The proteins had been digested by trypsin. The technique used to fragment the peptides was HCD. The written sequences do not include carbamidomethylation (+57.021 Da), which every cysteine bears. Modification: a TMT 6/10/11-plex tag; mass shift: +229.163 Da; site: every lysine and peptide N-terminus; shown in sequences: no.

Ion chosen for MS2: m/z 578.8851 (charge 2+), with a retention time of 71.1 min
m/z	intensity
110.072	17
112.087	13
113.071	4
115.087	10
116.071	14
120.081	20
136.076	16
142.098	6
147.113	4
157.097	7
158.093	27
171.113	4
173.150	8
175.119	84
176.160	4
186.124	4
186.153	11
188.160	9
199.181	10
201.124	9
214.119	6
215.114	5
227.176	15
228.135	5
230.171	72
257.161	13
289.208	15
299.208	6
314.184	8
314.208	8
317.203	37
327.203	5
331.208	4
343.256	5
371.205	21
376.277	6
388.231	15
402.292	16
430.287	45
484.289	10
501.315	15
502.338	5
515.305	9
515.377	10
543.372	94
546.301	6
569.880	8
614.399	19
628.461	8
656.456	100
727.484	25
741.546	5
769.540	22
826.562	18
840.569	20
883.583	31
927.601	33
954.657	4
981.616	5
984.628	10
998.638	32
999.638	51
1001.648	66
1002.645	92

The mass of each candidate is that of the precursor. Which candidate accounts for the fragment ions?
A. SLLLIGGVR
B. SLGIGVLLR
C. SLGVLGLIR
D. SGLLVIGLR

Best fit: A

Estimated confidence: 0.99
Fragment assignments: 175.119 y1 | 331.208 y3 | 388.231 y4 | 501.315 y5 | 614.399 y6 | 727.484 y7 | 840.569 y8 | 317.203 b1 | 430.287 b2 | 543.372 b3 | 656.456 b4 | 769.540 b5 | 826.562 b6 | 883.583 b7 | 158.093 y1-NH3 | 257.161 y2-NH3 | 314.184 y3-NH3 | 371.205 y4-NH3 | 484.289 y5-NH3 | 289.208 a1 | 402.292 a2 | 515.377 a3 | 628.461 a4 | 741.546 a5 | 569.880 precursor-H2O^2 | 157.097 internal-GV | 171.113 internal-IG | 199.181 internal-LL-CO | 214.119 internal-GGV | 227.176 internal-LL | 228.135 internal-IGG | 327.203 internal-IGGV | 112.087 imm. R-NH3 | 230.171 cleaved tag